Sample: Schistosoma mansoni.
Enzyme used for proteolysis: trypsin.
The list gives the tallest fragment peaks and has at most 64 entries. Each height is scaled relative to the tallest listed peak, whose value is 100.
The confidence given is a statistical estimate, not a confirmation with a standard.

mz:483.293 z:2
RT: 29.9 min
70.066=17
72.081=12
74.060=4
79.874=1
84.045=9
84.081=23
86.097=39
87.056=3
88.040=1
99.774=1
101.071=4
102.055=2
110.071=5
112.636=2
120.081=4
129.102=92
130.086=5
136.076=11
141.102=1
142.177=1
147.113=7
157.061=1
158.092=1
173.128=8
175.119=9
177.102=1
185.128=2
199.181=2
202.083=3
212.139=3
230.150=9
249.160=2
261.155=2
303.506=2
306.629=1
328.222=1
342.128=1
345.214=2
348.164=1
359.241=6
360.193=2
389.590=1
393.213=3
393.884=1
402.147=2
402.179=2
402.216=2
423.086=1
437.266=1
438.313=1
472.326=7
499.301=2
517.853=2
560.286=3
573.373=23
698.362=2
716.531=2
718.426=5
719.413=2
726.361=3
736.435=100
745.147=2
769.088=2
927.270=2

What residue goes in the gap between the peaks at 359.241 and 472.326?
The step is 113.085; leucine or isoleucine (L/I) has residue mass 113.084 and matches it.

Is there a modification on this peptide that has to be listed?
The answer is no.

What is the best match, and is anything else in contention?
TKYTILAR (99%)

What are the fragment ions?
a1	74.060
immonium K-NH3	84.081
immonium L/I	86.097
immonium Y	136.076
y1-NH3	158.092
y1	175.119
int LA	185.128
b2-H2O	212.139
b2	230.150
int TIL	328.222
y3	359.241
b3	393.213
y4	472.326
y5	573.373
y6-H2O	718.426
y6-NH3	719.413
y6	736.435

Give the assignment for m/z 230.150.
The ion at m/z 230.150 is b2, corresponding to the first 2 residues (TK), charge 1+.

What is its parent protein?
Basement membrane-specific heparan sulfate proteoglycan core protein (A0A5K4F322), residues 6334 to 6341; it is shared, with other genes numbering 1.

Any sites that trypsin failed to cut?
The chain stayed uncut after K2, which makes 1.